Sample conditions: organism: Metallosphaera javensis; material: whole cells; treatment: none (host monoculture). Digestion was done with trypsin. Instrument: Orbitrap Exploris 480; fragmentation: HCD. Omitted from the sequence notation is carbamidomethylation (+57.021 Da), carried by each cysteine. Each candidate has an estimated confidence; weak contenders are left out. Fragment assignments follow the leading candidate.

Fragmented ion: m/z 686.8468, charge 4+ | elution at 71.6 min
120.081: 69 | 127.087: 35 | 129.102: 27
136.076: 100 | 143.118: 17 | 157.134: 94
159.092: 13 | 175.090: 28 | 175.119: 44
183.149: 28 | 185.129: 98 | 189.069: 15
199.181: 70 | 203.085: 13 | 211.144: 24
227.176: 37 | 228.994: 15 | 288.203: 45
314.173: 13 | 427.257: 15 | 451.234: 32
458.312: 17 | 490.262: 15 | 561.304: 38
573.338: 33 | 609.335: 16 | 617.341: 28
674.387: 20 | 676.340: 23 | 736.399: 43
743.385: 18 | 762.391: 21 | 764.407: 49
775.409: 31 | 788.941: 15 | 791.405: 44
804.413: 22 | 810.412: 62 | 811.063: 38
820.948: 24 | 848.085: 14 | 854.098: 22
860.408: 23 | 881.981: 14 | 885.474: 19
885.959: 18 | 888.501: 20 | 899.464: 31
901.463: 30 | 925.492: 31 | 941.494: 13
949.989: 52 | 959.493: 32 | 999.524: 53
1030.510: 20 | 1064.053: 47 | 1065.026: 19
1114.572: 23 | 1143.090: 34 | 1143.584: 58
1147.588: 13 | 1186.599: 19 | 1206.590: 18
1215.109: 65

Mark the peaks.
y1 +R (175.119); y5 (617.341); y6 +F (764.407); y7 +H (901.463); y7^2 (451.234); y8 +E (1030.510); y9 +I (1143.584); y13^2 (820.948); y14^2 +E (885.474); y15^2 +E (949.989); y16^2 +V (999.524); y17^2 +E (1064.053); y18^2 +T (1114.572); y18^3 (743.385); y19^2 +G (1143.090); y19^3 (762.391); y20^2 +S (1186.599); y20^3 (791.405); y21^2 +G (1215.109); y21^3 (810.412); y22^3 +M (854.098); b2 +IA (185.129); y15-NH3^2 (941.494); y21-NH3^2 (1206.590); a2 (157.134); internal AM-CO (175.090); internal MG (189.069); internal LI-CO (199.181); internal AM (203.085); internal LI (227.176); imm(F) (120.081)

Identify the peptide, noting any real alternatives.
1. IAMGSGTEVEEVRELIEHFNTVQR - 99%

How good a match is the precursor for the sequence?
Referenced to the computed m/z of 686.8473, the error is -0.7 ppm.

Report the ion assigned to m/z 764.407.
m/z 764.407 is labelled y6, which refers to the last 6 residues (FNTVQR), charge 1+.